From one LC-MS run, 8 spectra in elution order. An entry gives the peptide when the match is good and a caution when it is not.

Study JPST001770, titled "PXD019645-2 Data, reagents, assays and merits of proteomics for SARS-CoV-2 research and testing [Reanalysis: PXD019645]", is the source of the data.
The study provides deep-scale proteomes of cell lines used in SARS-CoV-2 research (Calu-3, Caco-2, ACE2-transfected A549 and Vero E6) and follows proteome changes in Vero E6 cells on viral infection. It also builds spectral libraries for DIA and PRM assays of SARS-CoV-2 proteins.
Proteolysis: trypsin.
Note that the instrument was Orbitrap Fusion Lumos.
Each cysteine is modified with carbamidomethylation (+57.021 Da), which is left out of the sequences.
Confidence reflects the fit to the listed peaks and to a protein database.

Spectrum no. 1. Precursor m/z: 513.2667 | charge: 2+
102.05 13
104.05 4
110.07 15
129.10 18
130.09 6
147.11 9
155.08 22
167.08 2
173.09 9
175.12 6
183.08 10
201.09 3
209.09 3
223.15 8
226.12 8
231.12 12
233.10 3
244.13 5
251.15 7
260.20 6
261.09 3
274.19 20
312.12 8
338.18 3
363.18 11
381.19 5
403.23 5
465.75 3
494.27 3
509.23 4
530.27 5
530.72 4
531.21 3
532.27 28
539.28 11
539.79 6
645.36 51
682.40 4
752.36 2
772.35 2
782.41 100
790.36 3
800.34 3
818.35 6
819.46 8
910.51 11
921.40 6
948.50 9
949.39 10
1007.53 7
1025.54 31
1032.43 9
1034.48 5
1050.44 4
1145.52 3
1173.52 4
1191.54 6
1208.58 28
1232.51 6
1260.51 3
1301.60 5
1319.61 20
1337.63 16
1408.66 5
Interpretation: TAAHVNAWR
Estimated confidence: weak
Other possibilities: n/a
Fragment assignments:
imm(H): 110.07
b2-H2O: 155.08
b2: 173.09
y1: 175.12
b3-H2O: 226.12
b3: 244.13
b4-H2O: 363.18
b4: 381.19

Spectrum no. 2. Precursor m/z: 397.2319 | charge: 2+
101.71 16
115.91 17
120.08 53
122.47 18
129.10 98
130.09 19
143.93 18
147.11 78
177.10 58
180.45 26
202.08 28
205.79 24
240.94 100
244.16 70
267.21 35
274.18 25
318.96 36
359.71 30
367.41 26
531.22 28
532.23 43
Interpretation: not identified

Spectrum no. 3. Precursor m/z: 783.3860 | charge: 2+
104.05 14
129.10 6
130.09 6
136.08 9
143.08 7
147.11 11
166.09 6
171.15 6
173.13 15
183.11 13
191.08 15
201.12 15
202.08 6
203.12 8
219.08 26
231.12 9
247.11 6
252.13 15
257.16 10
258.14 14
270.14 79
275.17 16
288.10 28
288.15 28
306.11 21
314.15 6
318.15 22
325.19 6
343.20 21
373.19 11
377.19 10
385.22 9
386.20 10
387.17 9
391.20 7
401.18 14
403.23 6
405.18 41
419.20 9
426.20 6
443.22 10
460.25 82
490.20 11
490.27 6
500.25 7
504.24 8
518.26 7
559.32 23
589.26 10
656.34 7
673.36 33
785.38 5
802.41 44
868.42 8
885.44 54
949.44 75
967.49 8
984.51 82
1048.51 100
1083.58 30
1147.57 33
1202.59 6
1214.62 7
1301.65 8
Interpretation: ISSMVVM[Oxidation]ENVGQQK
Estimated confidence: very strong
Other possibilities: n/a
Fragment assignments:
imm(M): 104.05
y1-H2O: 129.10
y1-NH3: 130.09
y1: 147.11
a2: 173.13
b2-H2O: 183.11
SM-CO internal: 191.08
b2: 201.12
MV-CO internal: 203.12
SM internal: 219.08
MV internal: 231.12
VM[Oxidation] internal: 247.11
y2-H2O: 257.16
y2-NH3: 258.14
b3-H2O: 270.14
y2: 275.17
SSM-H2O internal: 288.10
b3: 288.15
SSM internal: 306.11
GQQ internal: 314.15
SMV internal: 318.15
y3-H2O: 385.22
y3-NH3: 386.20
a4: 391.20
b4-H2O: 401.18
y3: 403.23
SSMV internal: 405.18
b4: 419.20
y4-NH3: 443.22
y4: 460.25
VM[Oxidation]EN internal: 490.20
a5: 490.27
b5-H2O: 500.25
b5: 518.26
y5: 559.32
y6: 673.36
y7-NH3: 785.38
y7: 802.41
y8-CH4SO: 885.44
y8: 949.44
y9-CH4SO: 984.51
y9: 1048.51
y10-CH4SO: 1083.58
y10: 1147.57
y11-CH4SO: 1214.62
y12-CH4SO: 1301.65

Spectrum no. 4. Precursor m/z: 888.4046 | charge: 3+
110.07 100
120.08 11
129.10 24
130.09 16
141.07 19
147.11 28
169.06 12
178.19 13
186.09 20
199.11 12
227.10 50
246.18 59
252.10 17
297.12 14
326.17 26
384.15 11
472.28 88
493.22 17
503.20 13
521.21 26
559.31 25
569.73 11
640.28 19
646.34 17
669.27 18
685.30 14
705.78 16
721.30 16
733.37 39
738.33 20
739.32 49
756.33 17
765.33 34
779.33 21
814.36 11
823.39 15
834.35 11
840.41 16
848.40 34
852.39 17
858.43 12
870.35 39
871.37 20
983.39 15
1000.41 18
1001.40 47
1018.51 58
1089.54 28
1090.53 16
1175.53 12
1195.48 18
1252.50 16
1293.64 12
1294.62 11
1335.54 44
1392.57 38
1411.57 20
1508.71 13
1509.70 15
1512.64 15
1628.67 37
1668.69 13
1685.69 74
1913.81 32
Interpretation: none found

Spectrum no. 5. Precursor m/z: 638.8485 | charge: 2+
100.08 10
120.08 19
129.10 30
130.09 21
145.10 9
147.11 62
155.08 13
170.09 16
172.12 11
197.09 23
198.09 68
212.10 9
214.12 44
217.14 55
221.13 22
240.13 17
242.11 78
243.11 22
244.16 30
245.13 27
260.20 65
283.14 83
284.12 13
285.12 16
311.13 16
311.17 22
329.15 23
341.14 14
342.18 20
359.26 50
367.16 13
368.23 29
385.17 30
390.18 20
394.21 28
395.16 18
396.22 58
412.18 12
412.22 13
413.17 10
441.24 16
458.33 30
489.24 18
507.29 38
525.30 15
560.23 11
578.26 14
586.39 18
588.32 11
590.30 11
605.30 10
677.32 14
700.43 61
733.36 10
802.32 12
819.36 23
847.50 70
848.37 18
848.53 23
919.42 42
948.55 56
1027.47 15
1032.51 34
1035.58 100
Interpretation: no reliable match

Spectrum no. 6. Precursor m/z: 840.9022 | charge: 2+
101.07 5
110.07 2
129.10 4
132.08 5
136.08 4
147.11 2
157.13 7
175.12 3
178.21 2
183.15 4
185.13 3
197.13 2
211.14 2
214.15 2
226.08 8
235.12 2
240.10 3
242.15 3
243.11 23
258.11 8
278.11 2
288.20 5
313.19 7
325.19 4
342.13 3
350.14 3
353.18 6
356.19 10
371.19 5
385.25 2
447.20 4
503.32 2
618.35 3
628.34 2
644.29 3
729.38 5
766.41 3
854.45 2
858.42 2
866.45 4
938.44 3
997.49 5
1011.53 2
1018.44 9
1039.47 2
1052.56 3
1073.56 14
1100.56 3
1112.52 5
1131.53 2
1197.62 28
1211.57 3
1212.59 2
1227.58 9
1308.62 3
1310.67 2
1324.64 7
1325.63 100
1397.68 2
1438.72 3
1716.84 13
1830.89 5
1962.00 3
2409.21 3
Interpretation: unassigned

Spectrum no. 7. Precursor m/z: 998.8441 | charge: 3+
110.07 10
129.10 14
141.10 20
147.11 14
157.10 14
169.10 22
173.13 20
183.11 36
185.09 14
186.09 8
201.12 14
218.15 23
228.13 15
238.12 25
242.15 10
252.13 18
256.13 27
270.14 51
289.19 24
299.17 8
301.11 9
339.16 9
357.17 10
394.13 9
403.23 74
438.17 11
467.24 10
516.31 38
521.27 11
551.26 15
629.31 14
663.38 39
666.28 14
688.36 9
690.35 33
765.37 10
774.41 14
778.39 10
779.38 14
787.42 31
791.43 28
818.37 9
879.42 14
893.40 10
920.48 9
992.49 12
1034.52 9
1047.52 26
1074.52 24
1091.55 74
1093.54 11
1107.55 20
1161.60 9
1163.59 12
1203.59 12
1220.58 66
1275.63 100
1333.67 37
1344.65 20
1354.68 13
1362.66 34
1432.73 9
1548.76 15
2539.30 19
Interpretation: unassigned

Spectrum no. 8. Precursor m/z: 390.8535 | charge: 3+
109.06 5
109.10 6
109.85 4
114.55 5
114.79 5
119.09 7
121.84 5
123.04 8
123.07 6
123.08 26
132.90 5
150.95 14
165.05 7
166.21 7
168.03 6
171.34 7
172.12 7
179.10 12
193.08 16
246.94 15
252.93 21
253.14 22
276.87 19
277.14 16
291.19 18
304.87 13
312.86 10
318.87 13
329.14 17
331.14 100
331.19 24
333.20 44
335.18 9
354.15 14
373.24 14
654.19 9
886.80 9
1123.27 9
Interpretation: not identified